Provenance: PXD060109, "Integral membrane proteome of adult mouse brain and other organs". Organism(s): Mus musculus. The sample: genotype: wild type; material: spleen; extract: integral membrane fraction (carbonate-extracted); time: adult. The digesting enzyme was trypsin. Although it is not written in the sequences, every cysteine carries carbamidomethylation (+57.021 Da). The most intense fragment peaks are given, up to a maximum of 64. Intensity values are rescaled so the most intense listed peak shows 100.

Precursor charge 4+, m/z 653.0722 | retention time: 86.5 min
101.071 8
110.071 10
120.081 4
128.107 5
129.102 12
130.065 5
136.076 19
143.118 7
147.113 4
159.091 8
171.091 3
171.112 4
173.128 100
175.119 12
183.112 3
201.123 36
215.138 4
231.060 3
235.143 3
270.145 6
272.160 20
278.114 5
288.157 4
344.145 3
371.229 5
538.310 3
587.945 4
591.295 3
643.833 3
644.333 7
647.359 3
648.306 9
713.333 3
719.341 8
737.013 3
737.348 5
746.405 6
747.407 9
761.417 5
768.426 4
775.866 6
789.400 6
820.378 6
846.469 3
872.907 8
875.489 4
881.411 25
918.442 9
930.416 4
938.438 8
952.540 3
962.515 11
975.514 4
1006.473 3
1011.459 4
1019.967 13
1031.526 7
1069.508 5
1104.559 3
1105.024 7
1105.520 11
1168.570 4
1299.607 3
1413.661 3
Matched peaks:
y1 +R 175.12
y6 789.40
y7 +E 918.44
y8 +I 1031.53
y9 +H 1168.57
y10 +M 1299.61
y11 +N 1413.66
y12 2+ +H 775.87
y14 2+ +PN 881.41
y14 3+ 587.95
y15 2+ +N 938.44
y16 2+ +Y 1019.97
y17 2+ +V 1069.51
y17 3+ 713.33
y18 2+ +A 1105.02
y18 3+ 737.01
b2 +TV 201.12
b3 +S 288.16
b18 2+ 1011.46
y14-NH3 2+ 872.91
b2-H2O 183.11
b3-H2O 270.15
a2 173.13
int AV-CO 143.12
int AV 171.11
int SIA 272.16
int YN 278.11
int VSIA 371.23
immonium H 110.07
immonium Y 136.08
y18 3+ iso1 737.35
y18 2+ iso1 1105.52
Call: TVSIAVYNPNHNMHIESNYLHR [firm]
Modified residues: none | Formula: C114H173N35O34S | Monoisotopic mass: 2608.2605 Da | Error: -0.3 ppm | Protein: CD226 antigen (Cd226, Q8K4F0) | Organism: Mus musculus | Precursor neutral mass: 2608.260 Da | Order not shown by the fragments: T1-V2, P9-N10, S17-N18, Y19-H21